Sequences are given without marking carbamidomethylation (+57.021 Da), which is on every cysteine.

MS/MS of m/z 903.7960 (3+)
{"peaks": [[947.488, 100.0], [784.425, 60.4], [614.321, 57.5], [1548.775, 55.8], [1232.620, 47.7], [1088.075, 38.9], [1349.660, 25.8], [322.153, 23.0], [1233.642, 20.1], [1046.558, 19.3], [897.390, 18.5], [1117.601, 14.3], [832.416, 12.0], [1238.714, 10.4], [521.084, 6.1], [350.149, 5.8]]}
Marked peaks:
947.488 y8
784.425 y7
614.321 y5
1232.620 y11
1088.075 y20(2+)
1349.660 b12
322.153 a2
1046.558 y9
897.390 b8
1117.601 y10
832.416 b15(2+)
350.149 b2
Rank 1: WYGQPHGAPELLKDAVYGLPEVNR 90%
PTMs: none | Molecular formula: C125H185N33O35 | Intensity explained: 82% | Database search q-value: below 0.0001 | Taxon: Pseudomonas putida

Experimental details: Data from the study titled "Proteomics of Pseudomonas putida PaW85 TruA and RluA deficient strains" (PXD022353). The sample was taken from Pseudomonas putida KT2440. Sample conditions: strain: PaW85 (KT2440 isogenic); material: whole cells; genotype: rluA deletion; medium: M9 glucose + casamino acids; time: mid-log phase. Protein cleavage by trypsin. Data were collected on LTQ Orbitrap XL.